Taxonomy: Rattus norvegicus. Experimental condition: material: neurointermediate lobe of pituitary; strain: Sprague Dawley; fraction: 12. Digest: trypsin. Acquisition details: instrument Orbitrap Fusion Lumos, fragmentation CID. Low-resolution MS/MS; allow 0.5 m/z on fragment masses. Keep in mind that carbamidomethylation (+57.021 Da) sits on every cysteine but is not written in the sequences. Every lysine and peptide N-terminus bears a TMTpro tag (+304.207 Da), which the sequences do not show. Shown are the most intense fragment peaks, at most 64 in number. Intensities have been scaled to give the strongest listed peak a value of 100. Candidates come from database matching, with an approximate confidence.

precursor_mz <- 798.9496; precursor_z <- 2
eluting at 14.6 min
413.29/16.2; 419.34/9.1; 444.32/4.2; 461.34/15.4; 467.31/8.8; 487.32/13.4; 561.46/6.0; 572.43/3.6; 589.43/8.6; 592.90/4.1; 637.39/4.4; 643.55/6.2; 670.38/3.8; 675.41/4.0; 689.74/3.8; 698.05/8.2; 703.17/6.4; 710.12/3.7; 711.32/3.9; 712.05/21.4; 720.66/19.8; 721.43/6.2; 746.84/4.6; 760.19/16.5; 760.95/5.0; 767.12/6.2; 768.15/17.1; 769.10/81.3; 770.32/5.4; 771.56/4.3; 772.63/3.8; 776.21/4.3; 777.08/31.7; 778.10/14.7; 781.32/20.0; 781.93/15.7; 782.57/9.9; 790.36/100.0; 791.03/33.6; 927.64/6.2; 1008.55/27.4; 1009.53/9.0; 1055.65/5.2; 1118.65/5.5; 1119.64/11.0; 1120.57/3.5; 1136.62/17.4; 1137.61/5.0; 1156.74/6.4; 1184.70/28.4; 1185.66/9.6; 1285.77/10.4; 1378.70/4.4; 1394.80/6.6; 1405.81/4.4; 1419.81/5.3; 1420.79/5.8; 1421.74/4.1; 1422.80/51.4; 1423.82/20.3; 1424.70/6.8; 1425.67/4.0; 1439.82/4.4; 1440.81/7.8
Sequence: RQPLQQETHR
Confidence: near certain
Modified residues: only the fixed ones | Elemental formula: C61[13C]7H114N22[15N]2O20 | Theoretical neutral mass: 1595.8817 Da | Error: +1.9 ppm | Explained intensity: 51% | Cleavages seen: 7 of 9 | Taxon: Rattus norvegicus | Neutral mass: 1595.885 Da
Identified fragments: [(413.29, "y3"), (670.38, "y5"), (1008.55, "y8"), (1136.62, "y9"), (461.34, "b1"), (589.43, "b2"), (927.64, "b5"), (1055.65, "b6"), (1184.70, "b7"), (1285.77, "b8"), (1422.80, "b9"), (712.05, "b9 2+"), (781.32, "y6-NH3"), (1118.65, "y9-H2O"), (1119.64, "y9-NH3"), (572.43, "b2-NH3"), (1405.81, "b9-NH3"), (561.46, "a2"), (1156.74, "a7"), (1394.80, "a9"), (790.36, "precursor-H2O 2+"), (1009.53, "y8 isotope"), (1120.57, "y9-NH3 isotope"), (1137.61, "y9 isotope"), (1185.66, "b7 isotope"), (1423.82, "b9 isotope")]